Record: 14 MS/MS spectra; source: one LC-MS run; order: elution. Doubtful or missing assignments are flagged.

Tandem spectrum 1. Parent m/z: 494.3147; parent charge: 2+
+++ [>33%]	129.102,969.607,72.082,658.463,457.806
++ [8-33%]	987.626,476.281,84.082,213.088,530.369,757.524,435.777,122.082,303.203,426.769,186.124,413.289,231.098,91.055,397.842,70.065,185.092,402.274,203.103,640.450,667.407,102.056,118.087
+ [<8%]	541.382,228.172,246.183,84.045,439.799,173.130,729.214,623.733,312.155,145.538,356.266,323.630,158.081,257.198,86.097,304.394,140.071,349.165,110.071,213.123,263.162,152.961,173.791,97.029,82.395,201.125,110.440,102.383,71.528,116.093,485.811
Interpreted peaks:
mz,ion
72.082,immonium V
658.463,y6
987.626,prec
84.082,immonium K-17
213.088,b2-18
530.369,y5
757.524,y7
435.777,b8^2+
303.203,y3
426.769,b8-18^2+
413.289,internal KKVG
231.098,b2
402.274,y4
203.103,a2
667.407,b6-18
102.056,a1
118.087,y1
228.172,y2-18
246.183,y2
84.045,immonium E-18
312.155,b3-18
356.266,internal VKK
Peptide call: ETVKKVGKV, very high, 99%
Modified residues: none
Formula: C44H82N12O13
Intensity explained: 48%
Source protein: Roquin-2 (RC3H2, Q9HBD1)
Residues the ladder does not order: E1-T2

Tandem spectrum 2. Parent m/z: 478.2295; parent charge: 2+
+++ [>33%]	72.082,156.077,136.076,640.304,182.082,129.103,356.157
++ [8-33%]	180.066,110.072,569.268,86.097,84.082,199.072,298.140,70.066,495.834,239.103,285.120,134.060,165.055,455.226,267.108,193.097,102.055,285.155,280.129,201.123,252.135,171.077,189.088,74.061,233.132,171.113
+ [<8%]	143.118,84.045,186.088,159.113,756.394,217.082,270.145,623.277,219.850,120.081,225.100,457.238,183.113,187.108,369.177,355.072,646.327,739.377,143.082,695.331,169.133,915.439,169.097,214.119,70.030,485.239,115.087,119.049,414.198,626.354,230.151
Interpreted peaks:
mz,ion
72.082,immonium V
156.077,y1
640.304,y6
356.157,y3
110.072,immonium H
569.268,y5
199.072,b2-18
298.140,b3-18
285.120,y2
455.226,y4
267.108,y2-18
102.055,a1
285.155,internal VAN
189.088,a2
171.113,internal VA
143.118,internal VA-28
84.045,immonium E-18
186.088,internal AN
159.113,internal SV-28
217.082,b2
623.277,y6-17
187.108,internal SV
369.177,b4-18
739.377,y7
169.097,internal SV-18
214.119,internal NV
414.198,internal NVAE
Peptide call: ESVANVAEH, very high, 99%
Modified residues: none
Formula: C39H62N12O16
Intensity explained: 52%
Source protein: Epidermal growth factor receptor kinase substrate 8 (EPS8, Q12929)
Residues the ladder does not order: E1-S2

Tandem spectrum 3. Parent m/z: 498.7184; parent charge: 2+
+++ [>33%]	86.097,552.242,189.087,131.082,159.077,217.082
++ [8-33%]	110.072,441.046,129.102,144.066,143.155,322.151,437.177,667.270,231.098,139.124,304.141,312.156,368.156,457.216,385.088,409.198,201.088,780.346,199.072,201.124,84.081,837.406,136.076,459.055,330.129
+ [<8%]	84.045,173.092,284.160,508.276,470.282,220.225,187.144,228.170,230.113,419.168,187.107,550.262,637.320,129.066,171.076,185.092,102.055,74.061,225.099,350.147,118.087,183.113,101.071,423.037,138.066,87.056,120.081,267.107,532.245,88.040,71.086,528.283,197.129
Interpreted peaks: none made
Peptide call: none found

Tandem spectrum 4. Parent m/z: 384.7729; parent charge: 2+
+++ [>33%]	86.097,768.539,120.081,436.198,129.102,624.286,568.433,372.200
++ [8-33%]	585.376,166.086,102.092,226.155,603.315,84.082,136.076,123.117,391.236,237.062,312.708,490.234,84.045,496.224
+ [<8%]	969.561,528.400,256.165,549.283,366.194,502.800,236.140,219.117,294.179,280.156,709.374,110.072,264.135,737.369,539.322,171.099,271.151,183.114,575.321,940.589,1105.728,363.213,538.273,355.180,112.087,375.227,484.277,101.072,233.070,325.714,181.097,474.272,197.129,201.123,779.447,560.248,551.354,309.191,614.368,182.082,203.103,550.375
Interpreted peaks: none made
Peptide call: none found

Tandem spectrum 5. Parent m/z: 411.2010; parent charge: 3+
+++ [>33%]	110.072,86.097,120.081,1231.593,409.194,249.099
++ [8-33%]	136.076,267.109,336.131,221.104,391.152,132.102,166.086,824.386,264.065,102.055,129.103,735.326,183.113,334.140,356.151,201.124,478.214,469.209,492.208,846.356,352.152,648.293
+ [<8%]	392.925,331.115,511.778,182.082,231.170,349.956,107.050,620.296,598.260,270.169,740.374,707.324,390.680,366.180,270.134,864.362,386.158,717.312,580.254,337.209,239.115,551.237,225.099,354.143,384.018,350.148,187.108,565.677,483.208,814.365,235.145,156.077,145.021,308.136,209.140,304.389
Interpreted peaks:
mz,ion
110.072,immonium H
86.097,immonium L/I
120.081,immonium F
1231.593,prec
249.099,b2-18
267.109,b2
336.131,b3-18
132.102,y1
102.055,a1
735.326,b6
492.208,b8-18^2+
846.356,b7-18
648.293,internal PFHEH
231.170,y2
598.260,b5
707.324,a6
366.180,internal EHV
864.362,b7
717.312,b6-18
580.254,b5-18
239.115,a2
551.237,internal FHEH
225.099,internal HS
354.143,b3
Peptide call: EHSPFHEHVL, very high, 98%
Modified residues: none
Formula: C56H78N16O16
Intensity explained: 60%
Source protein: Hsp70-binding protein 1 (HSPBP1, Q9NZL4)
Residues the ladder does not order: E1-H2, P4-F5

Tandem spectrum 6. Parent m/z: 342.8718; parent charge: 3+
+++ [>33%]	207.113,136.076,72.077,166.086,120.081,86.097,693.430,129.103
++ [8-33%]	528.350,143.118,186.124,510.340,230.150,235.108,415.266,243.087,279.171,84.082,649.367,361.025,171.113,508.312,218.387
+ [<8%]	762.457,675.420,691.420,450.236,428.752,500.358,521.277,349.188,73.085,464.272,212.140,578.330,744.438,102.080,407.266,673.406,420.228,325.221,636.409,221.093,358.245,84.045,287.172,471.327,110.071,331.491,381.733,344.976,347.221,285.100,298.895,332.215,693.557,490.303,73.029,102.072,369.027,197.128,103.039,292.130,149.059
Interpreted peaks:
mz,ion
207.113,internal AY-28
136.076,immonium Y
166.086,y1
120.081,immonium F
86.097,immonium L/I
693.430,y6
143.118,a2
186.124,internal GK
230.150,internal KT
235.108,internal AY
415.266,internal GKTK
279.171,y2
84.082,immonium K-17
171.113,b2
508.312,y4
675.420,y6-18
450.236,internal YGKT
428.752,y7^2+
349.188,internal YGK
464.272,y8^2+
212.140,internal KT-18
407.266,y3
420.228,internal AYGK
636.409,y5
221.093,internal YG
358.245,internal KTK
287.172,internal GKT
471.327,internal KTKI
347.221,y6^2+
490.303,y4-18
292.130,internal AYG
Peptide call: VAYGKTKIF, very high, 99%
Modified residues: none
Formula: C50H79N11O12
Intensity explained: 69%
Source protein: Unconventional myosin-Id (MYO1D, O94832)
Residues the ladder does not order: none

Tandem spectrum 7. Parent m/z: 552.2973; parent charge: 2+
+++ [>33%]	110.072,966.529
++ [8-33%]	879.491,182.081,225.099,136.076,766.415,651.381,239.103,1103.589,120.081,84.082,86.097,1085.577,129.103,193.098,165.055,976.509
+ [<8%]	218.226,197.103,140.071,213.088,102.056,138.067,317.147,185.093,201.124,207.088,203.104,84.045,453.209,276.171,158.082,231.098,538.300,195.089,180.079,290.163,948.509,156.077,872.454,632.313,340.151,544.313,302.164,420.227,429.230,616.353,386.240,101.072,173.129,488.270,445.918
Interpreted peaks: none made
Peptide call: no confident match

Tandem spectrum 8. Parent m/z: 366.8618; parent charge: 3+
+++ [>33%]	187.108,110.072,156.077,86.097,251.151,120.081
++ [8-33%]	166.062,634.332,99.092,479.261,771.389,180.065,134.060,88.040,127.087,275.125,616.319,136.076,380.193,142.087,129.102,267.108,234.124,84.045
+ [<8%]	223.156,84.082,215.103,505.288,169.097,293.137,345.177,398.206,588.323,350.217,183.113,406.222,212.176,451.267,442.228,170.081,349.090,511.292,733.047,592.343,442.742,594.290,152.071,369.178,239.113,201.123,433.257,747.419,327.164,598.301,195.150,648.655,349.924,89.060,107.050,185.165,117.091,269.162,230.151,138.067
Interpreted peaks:
mz,ion
187.108,a2
110.072,immonium H
156.077,y1
86.097,immonium L/I
251.151,internal IH
634.332,y5
479.261,internal VIHE
771.389,y6
88.040,a1
275.125,y2-18
616.319,y5-18
380.193,internal IHE
267.108,internal HE
84.045,immonium E-18
223.156,internal IH-28
215.103,b2
505.288,y4
293.137,y2
350.217,internal VIH
406.222,y3
442.742,y7^2+
594.290,b5
239.113,internal HE-28
138.067,y1-18
Peptide call: DVIHEVLHH, very high, 99%
Modified residues: none
Formula: C49H75N15O14
Intensity explained: 67%
Source protein: Triple functional domain protein (TRIO, O75962)
Residues the ladder does not order: D1-V2

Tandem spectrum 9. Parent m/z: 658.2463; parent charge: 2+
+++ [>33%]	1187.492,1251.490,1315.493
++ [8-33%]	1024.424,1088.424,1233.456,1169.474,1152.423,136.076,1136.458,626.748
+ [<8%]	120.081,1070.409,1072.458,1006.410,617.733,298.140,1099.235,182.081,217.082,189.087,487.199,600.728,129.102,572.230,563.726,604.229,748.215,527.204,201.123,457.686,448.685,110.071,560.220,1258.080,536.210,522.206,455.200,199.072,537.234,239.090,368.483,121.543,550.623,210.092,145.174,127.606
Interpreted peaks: none made
Peptide call: unknown

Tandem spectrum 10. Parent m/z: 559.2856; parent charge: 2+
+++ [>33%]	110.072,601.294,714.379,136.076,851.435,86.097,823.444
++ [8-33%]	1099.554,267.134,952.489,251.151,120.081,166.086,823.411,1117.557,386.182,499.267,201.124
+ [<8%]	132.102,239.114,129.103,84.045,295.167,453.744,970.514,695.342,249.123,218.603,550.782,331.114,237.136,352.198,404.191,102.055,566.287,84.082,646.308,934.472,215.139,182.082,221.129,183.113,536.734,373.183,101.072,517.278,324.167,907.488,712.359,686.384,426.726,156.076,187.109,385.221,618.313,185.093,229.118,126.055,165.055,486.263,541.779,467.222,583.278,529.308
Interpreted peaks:
mz,ion
110.072,immonium H
601.294,b5
714.379,b6
851.435,b7
86.097,immonium L/I
823.444,a7
267.134,y2
952.489,b8
251.151,internal IH
120.081,immonium F
166.086,y1
386.182,y3-18
499.267,y4-18
201.124,a2
239.114,internal HT
249.123,y2-18
352.198,internal IHT
404.191,y3
934.472,b8-18
373.183,internal DRT
517.278,y4
686.384,a6
385.221,b3
229.118,b2
486.263,b4
467.222,internal TDIH
583.278,b5-18
Peptide call: LDRTDIHTF, very high, 98%
Modified residues: none
Formula: C49H76N14O16
Intensity explained: 70%
Source protein: 17-beta-hydroxysteroid dehydrogenase type 1 (HSD17B1, P14061)
Residues the ladder does not order: L1-D2

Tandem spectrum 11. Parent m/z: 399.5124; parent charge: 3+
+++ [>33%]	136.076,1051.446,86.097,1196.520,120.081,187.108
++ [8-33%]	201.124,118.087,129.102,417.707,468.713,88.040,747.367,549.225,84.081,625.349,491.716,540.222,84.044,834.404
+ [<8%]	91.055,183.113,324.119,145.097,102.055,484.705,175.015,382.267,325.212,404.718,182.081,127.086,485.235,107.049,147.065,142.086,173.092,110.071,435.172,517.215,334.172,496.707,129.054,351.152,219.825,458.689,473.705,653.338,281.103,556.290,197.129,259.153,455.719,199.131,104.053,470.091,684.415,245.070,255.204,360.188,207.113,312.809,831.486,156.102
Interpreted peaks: none made
Peptide call: no reliable match

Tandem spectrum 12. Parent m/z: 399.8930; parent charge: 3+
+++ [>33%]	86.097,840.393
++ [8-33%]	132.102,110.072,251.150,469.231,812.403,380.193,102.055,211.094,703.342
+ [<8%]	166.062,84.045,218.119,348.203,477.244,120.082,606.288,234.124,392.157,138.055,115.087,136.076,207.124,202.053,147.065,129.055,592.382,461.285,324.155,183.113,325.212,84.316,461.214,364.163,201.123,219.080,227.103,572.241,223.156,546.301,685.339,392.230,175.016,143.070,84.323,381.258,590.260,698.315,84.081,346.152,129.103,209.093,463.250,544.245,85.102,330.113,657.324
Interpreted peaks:
mz,ion
86.097,immonium L/I
840.393,b7
132.102,y1
110.072,immonium H
251.150,b2
812.403,a7
380.193,b3
102.055,immonium E
703.342,b6
84.045,immonium E-18
348.203,internal PHI
477.244,b4
606.288,b5
592.382,y5
461.285,internal PHIL
324.155,internal PEP
461.214,internal PEPH
364.163,internal HEP
227.103,internal EP
223.156,a2
346.152,internal HEP-18
209.093,internal EP-18
Peptide call: IHEPEPHILL, very high, 99%
Modified residues: none
Formula: C56H88N14O15
Intensity explained: 72%
Residues the ladder does not order: I1-H2

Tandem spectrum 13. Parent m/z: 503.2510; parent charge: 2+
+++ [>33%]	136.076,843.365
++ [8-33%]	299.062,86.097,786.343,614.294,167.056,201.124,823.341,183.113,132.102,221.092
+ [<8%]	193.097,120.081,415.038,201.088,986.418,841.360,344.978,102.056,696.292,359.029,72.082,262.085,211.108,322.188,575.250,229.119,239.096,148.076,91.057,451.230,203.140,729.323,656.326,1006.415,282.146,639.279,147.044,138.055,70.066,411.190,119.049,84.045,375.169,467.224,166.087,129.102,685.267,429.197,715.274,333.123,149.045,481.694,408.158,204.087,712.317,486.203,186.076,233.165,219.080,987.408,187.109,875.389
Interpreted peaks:
mz,ion
86.097,immonium L/I
786.343,b7-17
201.124,a2
132.102,y1
102.056,a1
72.082,immonium V
211.108,b2-18
229.119,b2
203.140,y2
656.326,b6
282.146,b3-18
411.190,b4-17
84.045,immonium E-18
Peptide call: EVAQLDM[Oxidation]AL, low, 60%

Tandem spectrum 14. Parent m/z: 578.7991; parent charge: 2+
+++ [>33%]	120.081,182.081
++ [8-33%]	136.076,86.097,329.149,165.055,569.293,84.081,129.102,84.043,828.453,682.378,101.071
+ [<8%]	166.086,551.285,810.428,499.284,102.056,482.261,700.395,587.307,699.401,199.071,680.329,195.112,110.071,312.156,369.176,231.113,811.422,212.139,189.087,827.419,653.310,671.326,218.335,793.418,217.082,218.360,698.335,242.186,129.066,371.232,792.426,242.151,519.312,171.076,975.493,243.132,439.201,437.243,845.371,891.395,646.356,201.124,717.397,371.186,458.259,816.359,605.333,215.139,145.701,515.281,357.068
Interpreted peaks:
mz,ion
120.081,immonium F
182.081,y1
136.076,immonium Y
86.097,immonium L/I
329.149,y2
569.293,b5-18
84.081,immonium K-17
828.453,b7
682.378,b6-18
101.071,immonium Q
810.428,b7-18
102.056,a1
700.395,b6
587.307,b5
199.071,b2-18
312.156,b3-18
811.422,b7-17
189.087,a2
827.419,y6
217.082,b2
242.186,internal IK
242.151,internal LQ
243.132,internal EL
439.201,y3-18
201.124,internal SI
458.259,b4
215.139,internal EL-28
Peptide call: ESIKELQFY, very high, 98%
Modified residues: none
Formula: C54H81N11O17
Intensity explained: 73%
Source protein: Oligoribonuclease, mitochondrial (REXO2, Q9Y3B8)
Residues the ladder does not order: E1-S2

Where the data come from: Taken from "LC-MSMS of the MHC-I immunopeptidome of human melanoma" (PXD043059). The sample is from Homo sapiens. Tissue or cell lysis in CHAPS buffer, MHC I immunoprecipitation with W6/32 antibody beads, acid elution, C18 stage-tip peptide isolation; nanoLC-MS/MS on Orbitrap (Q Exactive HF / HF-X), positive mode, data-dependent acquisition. Recorded for this sample: extract: MHC class I immunoprecipitated peptides. The peptides went into the measurement without being digested by a protease.